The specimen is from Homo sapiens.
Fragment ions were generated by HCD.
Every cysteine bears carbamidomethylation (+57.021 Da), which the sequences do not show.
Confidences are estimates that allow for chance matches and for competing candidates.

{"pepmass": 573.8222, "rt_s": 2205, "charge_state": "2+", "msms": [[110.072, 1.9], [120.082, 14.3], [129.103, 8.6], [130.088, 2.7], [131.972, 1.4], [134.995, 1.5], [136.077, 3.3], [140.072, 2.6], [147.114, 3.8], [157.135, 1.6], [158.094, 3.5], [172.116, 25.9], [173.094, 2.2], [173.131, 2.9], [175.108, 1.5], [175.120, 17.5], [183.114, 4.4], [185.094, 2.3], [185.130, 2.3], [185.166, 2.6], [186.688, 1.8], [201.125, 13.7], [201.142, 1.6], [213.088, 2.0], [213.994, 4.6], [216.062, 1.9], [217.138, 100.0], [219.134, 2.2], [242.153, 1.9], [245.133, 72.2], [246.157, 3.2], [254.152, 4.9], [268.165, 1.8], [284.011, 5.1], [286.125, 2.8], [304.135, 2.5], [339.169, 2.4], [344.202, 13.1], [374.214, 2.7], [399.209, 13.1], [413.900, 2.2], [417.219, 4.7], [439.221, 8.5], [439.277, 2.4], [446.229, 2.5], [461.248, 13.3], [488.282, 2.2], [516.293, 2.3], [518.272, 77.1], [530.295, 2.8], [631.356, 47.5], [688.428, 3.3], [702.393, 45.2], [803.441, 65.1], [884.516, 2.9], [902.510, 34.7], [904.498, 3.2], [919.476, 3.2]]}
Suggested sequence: MLVTALGSQAR
Confidence: almost certain
Modified residues: none
Formula: C48H87N15O15S
Theoretical neutral mass: 1145.6227 Da
Source protein: C-C motif chemokine 23 (CCL23, P55773)
Neutral mass: 1145.630 Da
Order not fixed by the main ion series: M1-L2
Marked peaks: 157.135 [AL-CO internal]; 158.094 [y1-NH3]; 173.094 [TA internal]; 173.131 [VT-CO internal]; 175.120 [y1]; 183.114 [VT-H2O internal]; 185.130 [AL internal]; 201.125 [VT internal]; 217.138 [a2]; 242.153 [ALG internal]; 245.133 [b2]; 246.157 [y2]; 344.202 [b3]; 374.214 [y3]; 461.248 [y4]; 516.293 [b5]; 518.272 [y5]; 631.356 [y6]; 702.393 [y7]; 803.441 [y8]; 902.510 [y9]